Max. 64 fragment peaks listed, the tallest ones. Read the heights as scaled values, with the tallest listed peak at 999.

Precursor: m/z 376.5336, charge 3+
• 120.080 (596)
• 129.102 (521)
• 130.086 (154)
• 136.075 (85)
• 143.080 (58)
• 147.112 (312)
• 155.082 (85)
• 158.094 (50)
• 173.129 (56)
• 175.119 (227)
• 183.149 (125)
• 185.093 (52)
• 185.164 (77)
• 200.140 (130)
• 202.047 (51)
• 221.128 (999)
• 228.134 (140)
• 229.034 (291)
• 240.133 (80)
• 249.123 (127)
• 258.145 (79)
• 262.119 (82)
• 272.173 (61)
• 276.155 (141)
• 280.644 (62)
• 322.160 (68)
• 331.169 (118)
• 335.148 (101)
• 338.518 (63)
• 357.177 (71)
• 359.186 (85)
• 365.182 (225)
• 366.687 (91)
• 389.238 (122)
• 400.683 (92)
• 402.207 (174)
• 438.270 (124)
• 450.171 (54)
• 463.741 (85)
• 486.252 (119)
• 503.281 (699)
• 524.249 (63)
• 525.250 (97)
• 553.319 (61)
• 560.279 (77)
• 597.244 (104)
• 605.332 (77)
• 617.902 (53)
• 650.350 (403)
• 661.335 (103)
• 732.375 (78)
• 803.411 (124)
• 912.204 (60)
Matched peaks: 147.11: y1; 560.28: y4; 280.64: y4^2; 661.34: y5; 331.17: y5^2; 732.38: y6; 366.69: y6^2; 803.41: y7; 402.21: y7^2; 338.52: y9^3; 129.10: y1-H2O; 130.09: y1-NH3; 322.16: y5-H2O^2; 120.08: immonium F
First choice: NPLAATHEFK
Chance of being right: 95%
PTMs: none
Elemental formula: C51H78N14O15
Monoisotopic mass: 1126.5771 Da
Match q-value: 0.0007
Observed mass: 1126.579 Da
Stretches of unproven order: P2-L3, H7-F9

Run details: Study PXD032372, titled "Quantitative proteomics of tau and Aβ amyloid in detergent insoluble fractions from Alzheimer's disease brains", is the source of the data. Derived from Homo sapiens. Sample conditions: material: frontal cortex; clinical group: Alzheimer's disease. Proteins were subjected to digestion with trypsin. Fragmentation: HCD; instrument: Orbitrap Eclipse.